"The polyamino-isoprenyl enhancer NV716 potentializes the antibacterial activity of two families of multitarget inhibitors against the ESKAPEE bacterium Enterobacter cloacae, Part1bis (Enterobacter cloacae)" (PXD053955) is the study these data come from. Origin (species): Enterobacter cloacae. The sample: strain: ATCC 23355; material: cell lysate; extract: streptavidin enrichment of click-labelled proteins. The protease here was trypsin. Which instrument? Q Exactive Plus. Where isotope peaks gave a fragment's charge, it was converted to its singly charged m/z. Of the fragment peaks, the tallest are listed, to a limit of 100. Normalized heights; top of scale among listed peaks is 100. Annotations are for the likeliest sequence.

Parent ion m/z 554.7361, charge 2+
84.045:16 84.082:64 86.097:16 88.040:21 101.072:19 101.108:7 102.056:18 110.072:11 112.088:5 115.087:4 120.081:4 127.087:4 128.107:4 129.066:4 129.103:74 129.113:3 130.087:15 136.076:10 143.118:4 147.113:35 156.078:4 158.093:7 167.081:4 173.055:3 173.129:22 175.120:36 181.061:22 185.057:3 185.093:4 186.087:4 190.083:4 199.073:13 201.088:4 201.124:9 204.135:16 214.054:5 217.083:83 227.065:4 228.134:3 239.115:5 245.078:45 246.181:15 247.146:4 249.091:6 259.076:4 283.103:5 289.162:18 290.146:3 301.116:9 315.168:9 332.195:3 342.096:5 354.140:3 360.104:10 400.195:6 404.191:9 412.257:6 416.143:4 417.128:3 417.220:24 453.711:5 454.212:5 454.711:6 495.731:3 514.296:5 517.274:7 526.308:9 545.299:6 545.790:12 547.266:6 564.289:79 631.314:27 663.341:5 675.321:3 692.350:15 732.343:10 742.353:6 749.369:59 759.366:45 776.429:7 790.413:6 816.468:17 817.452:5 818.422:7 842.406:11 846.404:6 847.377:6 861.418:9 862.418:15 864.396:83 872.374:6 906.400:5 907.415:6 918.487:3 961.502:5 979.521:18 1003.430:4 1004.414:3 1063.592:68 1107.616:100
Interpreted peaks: [(175.120, "y1"), (289.162, "y2"), (417.220, "y3"), (564.289, "y4"), (692.350, "y5"), (749.369, "y6"), (864.396, "y7"), (245.078, "b2"), (360.104, "b3"), (417.128, "b4"), (158.093, "y1-NH3"), (400.195, "y3-NH3"), (547.266, "y4-NH3"), (675.321, "y5-NH3"), (732.343, "y6-NH3"), (847.377, "y7-NH3"), (227.065, "b2-H2O"), (342.096, "b3-H2O"), (88.040, "a1"), (217.083, "a2"), (301.116, "int(N[Deamidated]GQ)"), (404.191, "int(QFQ)"), (84.045, "immonium E-H2O"), (101.072, "immonium Q"), (102.056, "immonium E"), (112.088, "immonium R-NH3"), (120.081, "immonium F"), (129.113, "immonium R")]
Possible sequences:
- DEN[Deamidated]GQFQNR (prob. 99%)
PTMs: deamidation on N3
Calculated monoisotopic mass: 1107.4581 Da
Error: -0.4 ppm
Intensity explained: 41%
Cleavages seen: 7 of 8
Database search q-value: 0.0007
Measured neutral mass: 1107.458 Da